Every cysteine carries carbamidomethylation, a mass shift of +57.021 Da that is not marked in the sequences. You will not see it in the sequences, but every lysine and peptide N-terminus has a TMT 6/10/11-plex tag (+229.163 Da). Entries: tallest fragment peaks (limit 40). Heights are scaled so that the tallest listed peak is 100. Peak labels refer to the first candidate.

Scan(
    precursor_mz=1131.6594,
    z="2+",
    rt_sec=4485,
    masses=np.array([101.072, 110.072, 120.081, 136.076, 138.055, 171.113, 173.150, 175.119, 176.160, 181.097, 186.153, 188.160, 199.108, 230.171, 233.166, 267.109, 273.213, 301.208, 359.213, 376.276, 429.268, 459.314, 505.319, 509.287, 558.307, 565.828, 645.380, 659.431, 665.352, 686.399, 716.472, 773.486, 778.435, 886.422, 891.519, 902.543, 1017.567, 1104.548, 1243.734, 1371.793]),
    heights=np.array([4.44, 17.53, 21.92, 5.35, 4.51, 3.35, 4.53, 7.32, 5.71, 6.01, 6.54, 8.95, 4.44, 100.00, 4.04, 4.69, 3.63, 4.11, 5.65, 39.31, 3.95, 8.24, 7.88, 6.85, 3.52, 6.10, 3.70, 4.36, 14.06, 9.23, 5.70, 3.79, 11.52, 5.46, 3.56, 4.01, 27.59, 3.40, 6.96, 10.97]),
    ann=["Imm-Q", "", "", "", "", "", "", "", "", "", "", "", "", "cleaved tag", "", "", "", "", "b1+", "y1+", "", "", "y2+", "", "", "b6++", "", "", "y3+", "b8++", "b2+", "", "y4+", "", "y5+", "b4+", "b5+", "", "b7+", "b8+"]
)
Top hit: EKGEDLIQILCEK, 0.99
PTMs: only the fixed ones | Formula: C91[13C]12H175N20[15N]3O30S | Cleavages seen: 11 of 12 | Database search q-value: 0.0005 | Source protein: Hematopoietic progenitor cell antigen CD34 (Cd34, Q64314) | Location: 202-214 | Protein's organism: Mus musculus | Neutral mass: 2261.304 Da

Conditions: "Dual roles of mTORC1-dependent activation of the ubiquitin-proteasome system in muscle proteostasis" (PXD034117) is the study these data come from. The sample was prepared from Mus musculus. Conditions of this sample: material: skeletal muscle. Proteins were proteolysed with trypsin. Recorded on Q Exactive HF.